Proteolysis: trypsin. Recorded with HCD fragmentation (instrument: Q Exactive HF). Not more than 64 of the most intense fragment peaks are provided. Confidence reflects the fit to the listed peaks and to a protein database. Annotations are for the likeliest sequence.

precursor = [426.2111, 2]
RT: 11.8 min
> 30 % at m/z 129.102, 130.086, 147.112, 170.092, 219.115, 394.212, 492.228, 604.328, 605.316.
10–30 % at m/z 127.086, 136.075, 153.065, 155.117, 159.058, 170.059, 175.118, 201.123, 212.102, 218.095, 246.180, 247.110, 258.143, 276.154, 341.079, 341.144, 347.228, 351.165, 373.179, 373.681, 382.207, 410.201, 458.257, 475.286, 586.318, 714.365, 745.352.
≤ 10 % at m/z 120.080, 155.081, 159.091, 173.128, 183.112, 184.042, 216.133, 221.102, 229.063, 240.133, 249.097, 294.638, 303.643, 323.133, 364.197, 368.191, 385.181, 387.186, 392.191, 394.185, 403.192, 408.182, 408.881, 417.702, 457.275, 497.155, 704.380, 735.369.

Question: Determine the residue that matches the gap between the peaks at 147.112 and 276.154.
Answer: The two peaks differ by 129.042; this matches glutamate (E), residue mass 129.043.

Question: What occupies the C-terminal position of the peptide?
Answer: Lysine, i.e. K.

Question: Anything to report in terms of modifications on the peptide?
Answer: Yep: oxidation on M1.

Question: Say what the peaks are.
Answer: 129.102 y1-18 | 130.086 y1-17 | 147.112 y1 | 183.112 b2-64 | 219.115 a2 | 247.110 b2 | 258.143 y2-18 | 276.154 y2 | 387.186 y3-18 | 394.212 prec-64^2+ | 417.702 prec-17^2+ | 492.228 y4 | 605.316 y5 | 704.380 y6

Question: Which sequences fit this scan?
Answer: M(+15.99)VISEEK
Confidence in the match: 0.99
Alternative assignments: -
Likely co-fragmented peptide: NMEQTVK, charge 2, m/z 425.21; its peaks: 246.180 y2 | 347.228 y3 | 475.286 y4 | 604.328 y5 | 735.369 y6